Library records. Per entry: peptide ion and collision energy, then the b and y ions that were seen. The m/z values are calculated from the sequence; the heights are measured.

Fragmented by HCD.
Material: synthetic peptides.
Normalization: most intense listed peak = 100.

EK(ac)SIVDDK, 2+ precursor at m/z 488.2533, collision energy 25
147.113   7 (y1)
262.140   34 (y2)
300.155   14 (b2)
377.167   48 (y3)
387.187   3 (b3)
423.732   6 (y7++)
476.235   64 (y4)
500.271   2 (b4)
589.319   21 (y5)
599.340   1 (b5)
676.351   100 (y6)
714.367   3 (b6)
846.457   2 (y7)

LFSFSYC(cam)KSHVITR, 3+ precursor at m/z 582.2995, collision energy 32
175.119   8 (y1)
261.160   18 (b2)
276.167   7 (y2)
348.192   5 (b3)
356.709   2 (y6++)
389.251   12 (y3)
420.756   3 (y7++)
488.319   10 (y4)
500.771   16 (y8++)
582.303   36 (y9++)
625.378   12 (y5)
625.819   49 (y10++)
699.353   29 (y11++)
712.410   33 (y6)
742.869   100 (y12++)
816.404   26 (y13++)
840.505   18 (y7)
1000.536   17 (y8)
1163.599   5 (y9)
1250.631   7 (y10)

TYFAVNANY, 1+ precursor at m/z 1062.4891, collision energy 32
182.081   2 (y1)
265.118   92 (b2)
296.124   15 (y2)
367.161   10 (y3)
412.187   100 (b3)
481.204   2 (y4)
483.224   47 (b4)
582.292   7 (b5)
651.310   6 (y6)
696.335   2 (b6)
767.372   6 (b7)

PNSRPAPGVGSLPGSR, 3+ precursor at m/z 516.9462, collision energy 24
208.616   20 (y4++)
212.103   4 (b2)
265.158   4 (y5++)
312.167   3 (b6++)
319.172   3 (y3)
337.185   2 (y7++)
360.693   4 (b7++)
386.719   2 (y8++)
389.204   17 (b8++)
416.225   100 (y4)
438.738   37 (b9++)
455.236   2 (b4)
463.756   14 (y10++)
467.249   20 (b10++)
510.765   36 (b11++)
529.309   10 (y5)
547.801   1 (y12++)
567.307   21 (b12++)
616.341   13 (y6)
623.326   11 (b6)
625.852   1 (y13++)
669.368   15 (y14++)
673.363   47 (y7)
726.389   20 (y15++)
772.431   2 (y8)
777.400   15 (b8)
829.453   5 (y9)
876.469   7 (b9)
933.490   2 (b10)
1020.522   5 (b11)
1133.606   4 (b12)

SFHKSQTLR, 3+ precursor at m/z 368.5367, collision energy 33
175.119   60 (y1)
235.108   5 (b2)
288.203   21 (y2)
302.674   2 (y5++)
366.722   14 (y6++)
372.167   4 (b3)
389.251   32 (y3)
435.251   60 (y7++)
517.309   12 (y4)
604.341   100 (y5)
732.436   56 (y6)

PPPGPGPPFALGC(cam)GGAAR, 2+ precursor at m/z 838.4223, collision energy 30
175.119   2 (y1)
195.113   4 (b2)
349.187   3 (b4)
587.295   11 (y12++)
615.806   1 (y13++)
648.288   3 (y7)
664.332   11 (y14++)
692.843   7 (y15++)
741.370   25 (y16++)
761.372   2 (y8)
789.896   100 (y17++)
832.409   3 (y9)
979.478   1 (y10)
1076.531   5 (y11)
1173.583   6 (y12)
1230.605   3 (y13)
1327.658   4 (y14)
1384.679   3 (y15)
1481.732   14 (y16)